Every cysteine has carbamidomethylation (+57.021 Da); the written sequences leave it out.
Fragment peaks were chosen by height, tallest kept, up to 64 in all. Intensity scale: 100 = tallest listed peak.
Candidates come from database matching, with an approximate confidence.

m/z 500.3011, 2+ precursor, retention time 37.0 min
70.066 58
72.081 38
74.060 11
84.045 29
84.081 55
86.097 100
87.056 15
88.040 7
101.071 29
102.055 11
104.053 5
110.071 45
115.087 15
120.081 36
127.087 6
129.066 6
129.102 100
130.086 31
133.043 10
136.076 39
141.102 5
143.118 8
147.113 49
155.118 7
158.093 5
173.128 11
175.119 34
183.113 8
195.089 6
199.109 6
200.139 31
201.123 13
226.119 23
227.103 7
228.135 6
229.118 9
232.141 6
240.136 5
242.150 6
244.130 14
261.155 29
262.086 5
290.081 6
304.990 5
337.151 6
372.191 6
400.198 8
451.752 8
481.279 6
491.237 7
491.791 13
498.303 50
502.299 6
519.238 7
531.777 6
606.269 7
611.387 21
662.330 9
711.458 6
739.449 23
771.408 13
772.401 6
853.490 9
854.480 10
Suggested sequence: RLIDIQNK
Confidence: secure, 99%
Other candidates: none in contention
Modified residues: none
Precursor error: +0.4 ppm
Cleavages seen: 4 of 7
Residues the ladder does not order: R1-D4
Fragment ions: 147.113 y1+, 261.155 y2+, 502.299 y4+, 498.303 b4+, 611.387 b5+, 739.449 b6+, 853.490 b7+, 129.102 y1-H2O+, 130.086 y1-NH3+, 244.130 y2-NH3+, 372.191 y3-NH3+, 481.279 b4-NH3+, 491.791 precursor-NH3++, 84.045 immonium Q-NH3, 84.081 immonium K-NH3, 86.097 immonium L/I, 87.056 immonium N, 88.040 immonium D, 101.071 immonium Q

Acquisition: Peptides were produced with trypsin as the protease. The spectra come from Q Exactive HF-X, and fragmentation was by HCD.